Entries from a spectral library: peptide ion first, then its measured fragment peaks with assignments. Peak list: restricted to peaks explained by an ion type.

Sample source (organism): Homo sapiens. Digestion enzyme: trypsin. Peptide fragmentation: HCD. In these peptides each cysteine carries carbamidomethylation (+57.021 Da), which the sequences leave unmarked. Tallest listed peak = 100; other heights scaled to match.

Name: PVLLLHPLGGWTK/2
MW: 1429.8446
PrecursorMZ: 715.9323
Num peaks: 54
110.0720 9 Imm-H
129.1029 10 y(1)-H2O
130.0866 5 y(1)-NH3
147.1134 10 y(1)
159.0923 15 Imm-W
169.1340 39 a(2)
183.1502 3 PL-CO internal
197.1291 53 b(2)
199.1811 2 LL-CO internal
211.1443 1 PL internal
213.1604 2 VL internal
227.1764 5 LL internal
230.1505 4 y(2)-H2O
235.1199 3 HP internal
248.1614 14 y(2)
251.1512 4 LH internal
310.2133 66 b(3)
325.1884 1 PLGG internal
326.2451 2 VLL internal
340.2609 1 LLL internal
364.2356 4 LLH internal
395.3029 16 a(4)
423.2976 49 b(4)
434.2401 3 y(3)
448.2437 5 y(8)(2+)
477.3192 6 LLLH internal
491.2634 3 y(4)
504.7863 1 y(9)(2+)
508.3882 7 a(5)
511.2707 5 PLGGW internal
536.3827 20 b(5)
548.2840 14 y(5)
561.3306 1 y(10)(2+)
612.3184 3 PLGGWT internal
617.8712 22 y(11)(2+)
645.4467 13 a(6)
661.3710 12 y(6)
667.4053 4 y(12)(2+)
673.4418 27 b(6)
706.9332 3 p-H2O(2+)
740.4112 7 y(7)-H2O
758.4212 100 y(7)
877.4711 24 y(8)-H2O
883.5725 1 b(8)
895.4805 55 y(8)
990.5521 1 y(9)-H2O
997.6206 5 b(10)
1008.5668 34 y(9)
1121.6538 22 y(10)
1155.7043 5 a(11)
1183.7063 7 b(11)
1234.7400 20 y(11)
1266.7454 3 b(12)-H2O
1284.7592 3 b(12)
Confidence: 99%

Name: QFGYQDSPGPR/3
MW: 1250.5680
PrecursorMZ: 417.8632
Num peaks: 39
101.0715 5 a(1)
120.0811 6 Imm-F
136.0759 20 Imm-Y
155.0816 2 PG internal
158.0927 2 y(1)-NH3
175.1192 11 y(1)
193.0975 7 GY-CO internal
213.6268 26 y(4)(2+)
221.0921 2 GY internal
244.0930 4 QD internal
248.1399 3 a(2)
255.1452 3 y(2)-NH3
258.1242 2 b(2)-H2O
259.1079 3 b(2)-NH3
272.1719 4 y(2)
276.1344 5 b(2)
312.1662 3 y(3)-NH3
315.1450 2 b(3)-H2O
329.1935 16 y(3)
333.1558 3 b(3)
349.1512 2 GYQ internal
407.1562 1 YQD internal
409.2192 7 y(4)-NH3
426.2458 100 y(4)
464.1774 1 GYQD internal
468.2245 3 a(4)
478.2084 8 b(4)-H2O
479.1934 3 b(4)-NH3
496.2190 12 b(4)
513.2783 10 y(5)
606.2668 4 b(5)-H2O
607.2491 3 b(5)-NH3
610.2949 4 y(6)-H2O
624.2776 2 b(5)
628.3056 9 y(6)
721.2950 9 b(6)-H2O
722.2778 2 b(6)-NH3
738.3547 2 y(7)-H2O
739.3047 6 b(6)
Confidence: 99%

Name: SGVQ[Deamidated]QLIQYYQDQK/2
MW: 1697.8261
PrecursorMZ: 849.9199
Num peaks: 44
101.0714 16 Imm-Q
129.1023 29 y(1)-H2O
130.0864 14 y(1)-NH3
136.0756 17 Imm-Y
147.1130 27 y(1)
199.1808 65 LI-CO internal
201.1230 11 VQ[Deamidated]-CO internal
216.1349 15 a(3)
227.1756 23 LI internal
229.1178 14 VQ[Deamidated] internal
242.1499 15 QL internal
244.1295 40 b(3)
257.1608 15 y(2)-H2O
258.1084 41 Q[Deamidated]Q internal
258.1445 31 y(2)-NH3
275.1718 36 y(2)
292.1295 17 QY internal
355.1624 14 b(4)-H2O
355.2328 6 QLI internal
357.1770 6 VQ[Deamidated]Q internal
371.1920 14 Q[Deamidated]QL internal
372.1899 14 y(3)-H2O
373.1727 34 b(4)
390.1990 44 y(3)
483.2198 14 b(5)-H2O
484.2078 14 b(5)-NH3
500.2462 13 y(4)-H2O
501.2317 41 b(5)
518.2550 41 y(4)
570.2165 7 YYQD internal
586.3198 17 a(6)
596.3063 13 b(6)-H2O
614.3142 40 b(6)
681.3237 66 y(5)
727.3978 15 b(7)
844.3845 67 y(6)
954.4305 18 y(7)-H2O
955.4186 58 y(7)-NH3
972.4479 76 y(7)
1085.5289 100 y(8)
1198.6169 50 y(9)
1309.6346 19 b(11)
1326.6564 17 y(10)
1455.7019 7 y(11)
Confidence: 95%
Next best: SGVQQ[Deamidated]LIQYYQDQK - 5%